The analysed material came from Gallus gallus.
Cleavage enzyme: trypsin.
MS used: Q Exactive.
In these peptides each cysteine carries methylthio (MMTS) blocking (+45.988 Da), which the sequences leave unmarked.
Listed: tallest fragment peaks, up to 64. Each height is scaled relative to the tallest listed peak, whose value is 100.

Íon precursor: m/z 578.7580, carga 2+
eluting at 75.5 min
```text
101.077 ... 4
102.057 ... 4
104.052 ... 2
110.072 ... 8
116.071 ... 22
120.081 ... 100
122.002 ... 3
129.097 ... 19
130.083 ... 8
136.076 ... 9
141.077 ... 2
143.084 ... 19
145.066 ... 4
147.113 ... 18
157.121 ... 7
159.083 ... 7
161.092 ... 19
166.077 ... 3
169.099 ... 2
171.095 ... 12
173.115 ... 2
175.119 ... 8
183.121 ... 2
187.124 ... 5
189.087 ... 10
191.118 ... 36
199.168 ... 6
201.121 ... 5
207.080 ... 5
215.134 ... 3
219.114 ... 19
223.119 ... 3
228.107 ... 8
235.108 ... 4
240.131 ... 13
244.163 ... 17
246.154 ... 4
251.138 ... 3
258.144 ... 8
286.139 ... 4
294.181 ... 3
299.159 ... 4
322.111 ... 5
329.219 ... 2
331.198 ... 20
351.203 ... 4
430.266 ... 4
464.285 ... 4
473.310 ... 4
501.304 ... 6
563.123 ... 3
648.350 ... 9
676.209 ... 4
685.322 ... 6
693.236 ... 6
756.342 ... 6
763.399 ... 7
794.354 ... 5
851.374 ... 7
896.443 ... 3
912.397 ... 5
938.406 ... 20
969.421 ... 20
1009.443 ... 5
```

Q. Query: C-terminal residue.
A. The residue is lysine (K).

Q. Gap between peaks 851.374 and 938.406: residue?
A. A residue mass of 87.032, that of serine (S), matches the observed gap of 87.032.

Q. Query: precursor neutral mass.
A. From (m/z − 1.00728) × 2 we get 1155.501 Da.

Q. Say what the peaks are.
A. 147.113 y1 +K; 473.310 y4 +NLV; 794.354 y7 +GCD; 851.374 y8 +G; 938.406 y9 +S; 1009.443 y10 +A; 219.114 b2 +FA; 191.118 a2; 120.081 immonium F

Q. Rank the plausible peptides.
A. FASGGCDNLVK - almost certain
Probable co-eluting peptide: STGCDFAVSPK, 2+, precursor 579.25. Ions: 189.087 b2; 244.163 y2; 331.198 y3; 430.266 y4; 501.304 y5; 763.399 y7; 912.397 y8; 969.421 y9